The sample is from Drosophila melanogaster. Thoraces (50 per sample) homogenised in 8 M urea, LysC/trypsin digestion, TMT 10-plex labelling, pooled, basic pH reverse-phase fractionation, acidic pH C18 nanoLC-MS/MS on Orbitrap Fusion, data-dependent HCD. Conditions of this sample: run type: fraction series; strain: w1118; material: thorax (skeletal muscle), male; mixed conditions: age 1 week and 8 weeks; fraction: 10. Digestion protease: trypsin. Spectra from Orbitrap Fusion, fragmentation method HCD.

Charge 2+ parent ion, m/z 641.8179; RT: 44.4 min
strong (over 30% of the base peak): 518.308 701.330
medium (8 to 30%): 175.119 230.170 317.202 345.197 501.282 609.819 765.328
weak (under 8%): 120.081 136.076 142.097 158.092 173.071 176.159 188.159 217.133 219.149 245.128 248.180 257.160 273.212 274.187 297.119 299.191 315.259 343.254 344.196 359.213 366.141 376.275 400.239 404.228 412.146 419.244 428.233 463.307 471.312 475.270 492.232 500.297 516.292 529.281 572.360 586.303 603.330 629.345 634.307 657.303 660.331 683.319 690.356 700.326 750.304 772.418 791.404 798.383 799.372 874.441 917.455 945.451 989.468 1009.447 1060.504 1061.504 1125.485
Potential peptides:
1) [+229.1629]-DM[+15.9949]TGDPFVR [0.99]
Mods: a TMT 6/10/11-plex tag on the N-terminus and oxidation on M2
Molecular formula: C52[13C]4H88N13[15N]O18S
Cleavages seen: 6 of 8
Protein's organism: Drosophila melanogaster
Precursor neutral mass: 1281.621 Da
Matched peaks:
175.119	y1
274.187	y2
518.308	y4
690.356	y6
791.404	y7
345.197	b1
492.232	b2
765.328	b5
1009.447	b7
158.092	y1-17
257.160	y2-17
404.228	y3-17
500.297	y4-18
501.282	y4-17
874.441	y8-64
428.233	b2-64
529.281	b3-64
586.303	b4-64
701.330	b5-64
798.383	b6-64
945.451	b7-64
317.202	a1
609.819	p-64^2
217.133	int(PF-28)
245.128	int(PF)
344.196	int(PFV)
120.081	imm F
230.170	cleaved tag